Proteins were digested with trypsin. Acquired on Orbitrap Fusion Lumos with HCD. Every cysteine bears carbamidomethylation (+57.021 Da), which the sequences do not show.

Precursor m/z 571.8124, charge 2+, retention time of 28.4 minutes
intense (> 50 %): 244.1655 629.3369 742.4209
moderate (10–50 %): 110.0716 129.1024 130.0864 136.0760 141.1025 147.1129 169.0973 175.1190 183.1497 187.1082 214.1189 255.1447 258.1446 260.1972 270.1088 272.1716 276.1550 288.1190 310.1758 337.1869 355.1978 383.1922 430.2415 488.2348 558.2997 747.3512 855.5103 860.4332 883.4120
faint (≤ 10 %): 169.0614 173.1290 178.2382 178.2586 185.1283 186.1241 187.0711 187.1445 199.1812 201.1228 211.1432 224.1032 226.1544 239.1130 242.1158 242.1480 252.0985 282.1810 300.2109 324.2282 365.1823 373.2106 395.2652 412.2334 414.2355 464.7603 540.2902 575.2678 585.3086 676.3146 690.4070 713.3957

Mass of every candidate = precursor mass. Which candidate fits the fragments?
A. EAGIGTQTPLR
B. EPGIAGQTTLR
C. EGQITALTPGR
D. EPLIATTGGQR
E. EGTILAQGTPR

E. The counts of b and y ions that match are 1 for A, 1 for B, 4 for C, 1 for D and 9 for E.

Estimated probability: 99%
Peak labels:
169.0614: b2-H2O
175.1190: y1
185.1283: internal-LA
187.0711: b2
255.1447: y2-NH3
270.1088: b3-H2O
272.1716: y2
288.1190: b3
383.1922: b4-H2O
412.2334: y4-H2O
430.2415: y4
540.2902: y5-H2O
558.2997: y5
629.3369: y6
742.4209: y7
855.5103: y8